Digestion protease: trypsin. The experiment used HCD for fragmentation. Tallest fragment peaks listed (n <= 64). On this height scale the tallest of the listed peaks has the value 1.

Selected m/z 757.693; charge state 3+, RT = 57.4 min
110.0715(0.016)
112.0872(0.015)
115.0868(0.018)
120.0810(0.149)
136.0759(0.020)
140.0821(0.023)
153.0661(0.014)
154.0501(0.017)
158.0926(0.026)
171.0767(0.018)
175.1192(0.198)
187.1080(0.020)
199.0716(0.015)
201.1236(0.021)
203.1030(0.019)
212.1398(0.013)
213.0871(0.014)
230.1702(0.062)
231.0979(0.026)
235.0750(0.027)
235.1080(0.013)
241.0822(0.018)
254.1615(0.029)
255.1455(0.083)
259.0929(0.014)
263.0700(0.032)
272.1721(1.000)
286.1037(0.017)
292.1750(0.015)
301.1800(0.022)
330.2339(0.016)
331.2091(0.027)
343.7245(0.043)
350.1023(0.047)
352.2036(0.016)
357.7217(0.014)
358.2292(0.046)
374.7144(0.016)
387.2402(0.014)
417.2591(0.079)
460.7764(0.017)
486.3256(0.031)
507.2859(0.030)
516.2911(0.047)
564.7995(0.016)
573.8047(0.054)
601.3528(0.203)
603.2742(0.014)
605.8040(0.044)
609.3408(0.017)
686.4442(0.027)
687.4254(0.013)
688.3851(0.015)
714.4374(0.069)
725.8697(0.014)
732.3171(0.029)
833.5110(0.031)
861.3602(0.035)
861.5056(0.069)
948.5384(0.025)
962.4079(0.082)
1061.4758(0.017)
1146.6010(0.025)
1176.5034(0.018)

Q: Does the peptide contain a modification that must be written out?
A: Yes, record a TMT 6/10/11-plex tag on K2 and oxidation on M7.

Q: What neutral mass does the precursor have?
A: Subtract 1.00728 from the m/z and multiply the result by 3: 2270.057 Da.

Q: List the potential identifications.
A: QK[TMT6plex]DIFSM[Oxidation]DVTEEESDPR (0.98)

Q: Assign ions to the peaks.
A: 112.09 -> R-17 immonium, 120.08 -> F immonium, 158.09 -> y1-17, 175.12 -> y1, 201.12 -> int VT, 203.10 -> int TE-28, 213.09 -> int DP, 230.17 -> tag ion, 231.10 -> int TE, 235.08 -> int SM[Oxidation], 235.11 -> int FS, 241.08 -> int EE-18, 254.16 -> y2-18, 255.15 -> y2-17, 259.09 -> int EE, 263.07 -> int M[Oxidation]D, 272.17 -> y2, 292.18 -> b3-18^2, 301.18 -> b3^2, 350.10 -> int SM[Oxidation]D, 357.72 -> b4^2, 486.33 -> b2, 601.35 -> b3, 603.27 -> y5, 605.80 -> b8^2, 686.44 -> a4, 714.44 -> b4, 732.32 -> y6, 833.51 -> a5, 861.36 -> y7, 861.51 -> b5, 948.54 -> b6, 962.41 -> y8, 1061.48 -> y9, 1146.60 -> b8-64, 1176.50 -> y10

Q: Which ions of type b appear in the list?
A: b2, b3, b4, b5, b6 and b8.